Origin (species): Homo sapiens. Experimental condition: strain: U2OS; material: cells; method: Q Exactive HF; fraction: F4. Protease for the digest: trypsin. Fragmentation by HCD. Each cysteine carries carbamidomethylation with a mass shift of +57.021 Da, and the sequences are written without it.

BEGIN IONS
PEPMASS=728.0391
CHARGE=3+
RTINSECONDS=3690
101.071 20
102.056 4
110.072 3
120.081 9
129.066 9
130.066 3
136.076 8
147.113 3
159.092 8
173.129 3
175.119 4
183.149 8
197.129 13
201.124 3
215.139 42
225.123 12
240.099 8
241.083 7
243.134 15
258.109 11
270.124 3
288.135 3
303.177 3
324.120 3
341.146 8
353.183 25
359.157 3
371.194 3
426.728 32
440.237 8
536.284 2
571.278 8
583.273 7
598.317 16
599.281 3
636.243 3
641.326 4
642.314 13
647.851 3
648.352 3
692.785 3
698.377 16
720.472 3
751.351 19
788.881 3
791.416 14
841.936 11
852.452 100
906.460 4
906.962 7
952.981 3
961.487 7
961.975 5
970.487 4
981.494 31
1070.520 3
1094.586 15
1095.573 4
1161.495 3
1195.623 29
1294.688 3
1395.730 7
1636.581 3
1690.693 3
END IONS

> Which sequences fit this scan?
EIQETWTVTLEPLAMHQR
Reliability: 0.99
Next best: none in contention

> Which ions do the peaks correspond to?
101.07,immonium Q
102.06,a1
110.07,immonium H
159.09,immonium W
173.13,internal-TV-CO
175.12,y1
201.12,internal-TV
215.14,a2
225.12,b2-H2O
240.10,internal-QE-H2O
243.13,b2
258.11,internal-QE
270.12,internal-TW-H2O
288.14,internal-TW
303.18,y2
341.15,internal-QET-H2O
353.18,b3-H2O
359.16,internal-QET
371.19,b3
426.73,y7++
440.24,y3
571.28,y4
583.27,b5-H2O
598.32,y10++
642.31,y5
647.85,y11++
648.35,y11++ 13C
698.38,y12++
791.42,y13++
841.94,y14++
852.45,y7
906.46,y15++
906.96,y15++ 13C
961.49,y16-H2O++
961.98,y16-NH3++
970.49,y16++
981.49,y8
1070.52,b9-H2O
1094.59,y9
1195.62,y10
1294.69,y11
1395.73,y12

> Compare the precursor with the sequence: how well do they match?
Against the calculated m/z of 728.0369, the error is +3.0 ppm.

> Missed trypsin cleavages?
None.

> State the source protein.
Treslin (TICRR, Q7Z2Z1), residues 315 to 332.